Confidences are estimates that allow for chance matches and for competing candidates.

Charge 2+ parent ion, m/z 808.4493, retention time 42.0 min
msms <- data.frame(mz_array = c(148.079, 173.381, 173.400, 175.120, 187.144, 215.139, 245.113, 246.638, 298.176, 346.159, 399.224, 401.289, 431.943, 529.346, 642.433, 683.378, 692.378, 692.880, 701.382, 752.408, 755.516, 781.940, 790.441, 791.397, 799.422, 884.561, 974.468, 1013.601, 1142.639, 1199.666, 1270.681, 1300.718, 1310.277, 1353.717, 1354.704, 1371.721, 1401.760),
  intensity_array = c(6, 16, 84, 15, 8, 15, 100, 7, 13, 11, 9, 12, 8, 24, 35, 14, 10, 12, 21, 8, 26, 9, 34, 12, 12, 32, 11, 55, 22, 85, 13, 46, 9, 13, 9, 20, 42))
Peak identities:
175.120: y1 +R
401.289: y3 +LL
529.346: y4 +Q
642.433: y5 +L
755.516: y6 +L
884.561: y7 +E
1013.601: y8 +E
1142.639: y9 +E
1199.666: y10 +G
1300.718: y11 +T
1401.760: y12 +T
701.382: y12(2+)
215.139: b2 +IT
974.468: b9
692.378: y12-H2O(2+)
692.880: y12-NH3(2+)
298.176: b3-H2O
399.224: b4-H2O
187.144: a2
Candidate sequences:
#1 ITTTGEEELLQLLR, probability 0.99
Modifications: none
Chemical formula: C70H122N18O25
Calculated mass: 1614.8829 Da
Error: +0.7 ppm
Matched intensity: 56%
Backbone bonds with an ion: 11 of 13
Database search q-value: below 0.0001
Protein match: Transcriptional regulator PadR-like family protein (FEAC_18230, A0A0D8FTL1)
Species: Ferrimicrobium acidiphilum

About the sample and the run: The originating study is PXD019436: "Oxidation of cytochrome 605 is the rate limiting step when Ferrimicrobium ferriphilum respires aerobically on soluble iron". The sample derives from Ferrimicrobium acidiphilum DSM 19497. The protease here was trypsin. For these measurements the instrument was Orbitrap Fusion and fragmentation was done by HCD.